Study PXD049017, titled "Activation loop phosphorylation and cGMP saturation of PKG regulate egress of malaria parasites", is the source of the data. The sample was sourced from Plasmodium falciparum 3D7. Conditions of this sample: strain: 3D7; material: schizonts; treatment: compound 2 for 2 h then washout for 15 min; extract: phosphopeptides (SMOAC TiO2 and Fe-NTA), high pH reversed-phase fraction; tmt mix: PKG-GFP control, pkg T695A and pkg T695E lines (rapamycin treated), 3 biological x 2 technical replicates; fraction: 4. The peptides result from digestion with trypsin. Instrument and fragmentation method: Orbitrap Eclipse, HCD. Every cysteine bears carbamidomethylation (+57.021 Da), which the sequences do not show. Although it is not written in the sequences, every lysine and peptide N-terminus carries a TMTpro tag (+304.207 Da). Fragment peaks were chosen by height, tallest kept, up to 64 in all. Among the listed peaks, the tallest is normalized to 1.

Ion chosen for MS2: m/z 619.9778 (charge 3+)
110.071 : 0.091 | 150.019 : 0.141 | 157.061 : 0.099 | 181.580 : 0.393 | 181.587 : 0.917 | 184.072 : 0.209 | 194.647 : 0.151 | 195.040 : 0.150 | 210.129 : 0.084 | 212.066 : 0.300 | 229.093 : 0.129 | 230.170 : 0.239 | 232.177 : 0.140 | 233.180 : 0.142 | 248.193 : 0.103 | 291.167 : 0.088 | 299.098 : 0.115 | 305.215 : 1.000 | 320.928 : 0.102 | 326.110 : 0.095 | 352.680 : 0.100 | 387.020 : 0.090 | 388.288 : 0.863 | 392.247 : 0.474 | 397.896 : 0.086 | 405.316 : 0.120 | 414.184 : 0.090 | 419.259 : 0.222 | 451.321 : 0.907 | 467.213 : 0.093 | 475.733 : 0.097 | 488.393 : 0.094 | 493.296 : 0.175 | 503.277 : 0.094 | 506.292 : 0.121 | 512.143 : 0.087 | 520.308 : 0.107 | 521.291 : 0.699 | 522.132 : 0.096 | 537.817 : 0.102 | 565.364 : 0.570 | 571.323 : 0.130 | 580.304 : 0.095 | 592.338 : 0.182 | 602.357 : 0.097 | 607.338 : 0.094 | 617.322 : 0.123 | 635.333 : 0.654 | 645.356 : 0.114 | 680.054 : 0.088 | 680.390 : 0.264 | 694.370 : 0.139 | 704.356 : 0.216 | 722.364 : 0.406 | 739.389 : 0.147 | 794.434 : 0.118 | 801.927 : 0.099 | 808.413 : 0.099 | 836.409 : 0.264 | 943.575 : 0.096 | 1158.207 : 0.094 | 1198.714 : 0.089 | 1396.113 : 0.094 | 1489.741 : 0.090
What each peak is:
ion	m/z
y1+	451.321
y2+	565.364
y3+	680.390
y4+	794.434
b1+	392.247
b2+	521.291
b3+	635.333
b4+	722.364
b5+	836.409
b2-H2O+	503.277
b3-H2O+	617.322
b4-H2O+	704.356
a2+	493.296
a3+	607.338
a4+	694.370
a5+	808.413
intact tag	305.215
Possible identities:
#1 SENSNNNNDNK | 99%
PTMs: only the fixed ones
Explained intensity: 46%
Bonds covered: 9 of 10
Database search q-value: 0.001
From protein: Nuclear protein localization protein 4, putative (PF3D7_0507700, Q8I426)
Precursor neutral mass: 1856.912 Da
Stretches of unproven order: none